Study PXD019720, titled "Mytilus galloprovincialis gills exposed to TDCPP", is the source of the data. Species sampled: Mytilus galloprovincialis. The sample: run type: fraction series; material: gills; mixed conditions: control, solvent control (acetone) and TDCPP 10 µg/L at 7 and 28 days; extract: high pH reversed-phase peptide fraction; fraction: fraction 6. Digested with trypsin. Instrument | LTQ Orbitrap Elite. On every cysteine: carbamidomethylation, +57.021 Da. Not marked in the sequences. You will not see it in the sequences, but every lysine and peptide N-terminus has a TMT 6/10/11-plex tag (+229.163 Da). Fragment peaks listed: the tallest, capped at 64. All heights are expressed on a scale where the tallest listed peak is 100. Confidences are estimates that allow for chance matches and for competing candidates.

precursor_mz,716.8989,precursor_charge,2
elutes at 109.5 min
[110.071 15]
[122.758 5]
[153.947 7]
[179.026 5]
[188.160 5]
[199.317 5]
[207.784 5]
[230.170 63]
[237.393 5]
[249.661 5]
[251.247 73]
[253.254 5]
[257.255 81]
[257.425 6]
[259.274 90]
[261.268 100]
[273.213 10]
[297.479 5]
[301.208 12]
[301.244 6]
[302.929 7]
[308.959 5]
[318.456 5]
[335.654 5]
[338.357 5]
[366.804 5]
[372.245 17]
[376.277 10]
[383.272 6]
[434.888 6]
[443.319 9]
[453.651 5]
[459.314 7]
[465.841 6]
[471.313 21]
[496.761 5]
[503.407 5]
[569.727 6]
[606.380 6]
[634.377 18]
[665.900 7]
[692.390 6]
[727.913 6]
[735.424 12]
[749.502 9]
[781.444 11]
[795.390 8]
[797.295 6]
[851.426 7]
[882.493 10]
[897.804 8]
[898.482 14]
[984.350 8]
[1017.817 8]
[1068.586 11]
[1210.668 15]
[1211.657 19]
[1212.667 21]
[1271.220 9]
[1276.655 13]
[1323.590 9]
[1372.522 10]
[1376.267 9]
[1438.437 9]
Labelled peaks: {"y1 +K": 376.277, "b1 +A": 301.208, "b2 +A": 372.245, "b3 +V": 471.313, "b4 +Y": 634.377, "b5 +F": 781.444, "y2-CH4SO": 459.314, "y4-CH4SO": 735.424, "a1": 273.213, "a3": 443.319, "a4": 606.380, "tag ion": 230.170}
Candidate peptides:
1. AAVYFEM[+15.9949]K (confidence 0.90)
Modified residues: oxidation on M7; Theoretical neutral mass: 1431.7838 Da; Explained intensity: 22%; Source protein: Stress-induced-phosphoprotein 1 (MGAL_10B006565, A0A8B6HJH3); Position in protein: 283-290; Species: Mytilus galloprovincialis; Stretches of unproven order: E6-M7